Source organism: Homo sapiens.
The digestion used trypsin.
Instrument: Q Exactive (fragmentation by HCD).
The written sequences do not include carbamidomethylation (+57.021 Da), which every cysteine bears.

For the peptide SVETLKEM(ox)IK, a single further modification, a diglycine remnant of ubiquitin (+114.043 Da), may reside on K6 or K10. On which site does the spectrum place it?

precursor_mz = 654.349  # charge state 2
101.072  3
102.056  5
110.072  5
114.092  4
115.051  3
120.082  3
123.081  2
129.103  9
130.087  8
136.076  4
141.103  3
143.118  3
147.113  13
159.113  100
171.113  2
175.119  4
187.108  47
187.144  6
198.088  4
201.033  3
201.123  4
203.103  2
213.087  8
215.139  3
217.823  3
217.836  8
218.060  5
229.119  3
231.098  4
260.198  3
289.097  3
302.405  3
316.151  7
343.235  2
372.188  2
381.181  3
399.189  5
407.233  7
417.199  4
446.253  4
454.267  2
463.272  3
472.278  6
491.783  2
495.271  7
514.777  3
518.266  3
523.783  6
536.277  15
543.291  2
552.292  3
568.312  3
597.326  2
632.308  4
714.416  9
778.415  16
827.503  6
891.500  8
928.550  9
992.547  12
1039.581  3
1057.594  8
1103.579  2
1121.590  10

K6 is the modified position, so the peptide reads SVETLK(gg)EM(ox)IK. The evidence from y(1) at 147.113, y(3) at 407.233 and y(4) at 536.277 fits K6 and not K10.

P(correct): 0.99
Fragment annotation:
mz,ion
147.113,y(1)
260.198,y(2)
407.233,y(3)
536.277,y(4)
778.415,y(5)
891.500,y(6)
446.253,y(6)^2+
992.547,y(7)
1121.590,y(8)
187.108,b(2)
316.151,b(3)
417.199,b(4)
129.103,y(1)-18
130.087,y(1)-17
343.235,y(3)-64
472.278,y(4)-64
518.266,y(4)-18
714.416,y(5)-64
827.503,y(6)-64
928.550,y(7)-64
1057.594,y(8)-64
1103.579,y(8)-18
552.292,y(8)-18^2+
399.189,b(4)-18
159.113,a(2)
187.144,internal TL-28
201.123,internal VE-28
203.103,internal ET-28
213.087,internal ET-18
215.139,internal TL
229.119,internal VE
231.098,internal ET
372.188,internal K(gg)E
632.308,internal LK(gg)EM(ox)
102.056,imm E